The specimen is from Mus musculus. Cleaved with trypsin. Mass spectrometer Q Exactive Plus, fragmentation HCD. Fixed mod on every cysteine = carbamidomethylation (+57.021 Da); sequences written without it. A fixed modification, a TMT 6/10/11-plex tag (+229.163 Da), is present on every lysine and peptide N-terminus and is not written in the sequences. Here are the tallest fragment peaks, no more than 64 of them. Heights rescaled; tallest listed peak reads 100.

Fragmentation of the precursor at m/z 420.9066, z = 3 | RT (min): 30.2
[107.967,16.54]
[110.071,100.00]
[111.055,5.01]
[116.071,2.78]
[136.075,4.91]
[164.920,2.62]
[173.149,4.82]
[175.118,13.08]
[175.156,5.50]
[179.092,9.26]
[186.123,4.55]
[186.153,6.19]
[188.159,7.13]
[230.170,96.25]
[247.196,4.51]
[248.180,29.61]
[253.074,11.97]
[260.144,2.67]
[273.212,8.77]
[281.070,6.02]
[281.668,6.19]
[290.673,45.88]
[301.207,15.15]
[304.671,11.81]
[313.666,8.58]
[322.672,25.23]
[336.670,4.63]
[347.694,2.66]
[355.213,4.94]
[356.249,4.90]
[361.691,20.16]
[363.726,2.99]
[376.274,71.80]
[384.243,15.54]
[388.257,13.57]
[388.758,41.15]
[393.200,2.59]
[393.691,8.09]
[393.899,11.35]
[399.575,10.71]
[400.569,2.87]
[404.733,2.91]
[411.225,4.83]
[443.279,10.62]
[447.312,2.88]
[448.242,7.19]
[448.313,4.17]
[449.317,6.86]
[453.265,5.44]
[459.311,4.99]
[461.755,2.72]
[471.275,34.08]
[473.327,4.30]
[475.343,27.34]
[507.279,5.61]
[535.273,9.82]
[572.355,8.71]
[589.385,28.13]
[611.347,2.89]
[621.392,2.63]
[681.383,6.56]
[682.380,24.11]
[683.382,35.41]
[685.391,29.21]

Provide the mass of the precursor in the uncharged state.
1259.698 Da, the result of (m/z minus 1.00728) times 3.

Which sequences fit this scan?
AM[Oxidation]SHNVK (99%)

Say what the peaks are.
y(1) +K at 376.27 | y(2) +V at 475.34 | y(3) +N at 589.39 | y(4)^2 +H at 363.73 | b(1) +A at 301.21 | b(2) +M[Oxidation] at 448.24 | b(3) +S at 535.27 | b(4)^2 +H at 336.67 | b(5)^2 +N at 393.69 | y(3)-17 at 572.36 | y(4)-17^2 at 355.21 | b(2)-64 at 384.24 | b(3)-64 at 471.28 | a(1) at 273.21 | a(3) at 507.28 | precursor-64^3 at 399.58 | H immonium at 110.07 | cleaved tag at 230.17

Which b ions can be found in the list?
b1, b2, b3, b4 and b5.

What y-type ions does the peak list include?
y1, y2, y3 and y4.

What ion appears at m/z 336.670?
The ion b(4)^2 gives the peak at m/z 336.670; it corresponds to the first 4 residues (AMSH), charge 2+.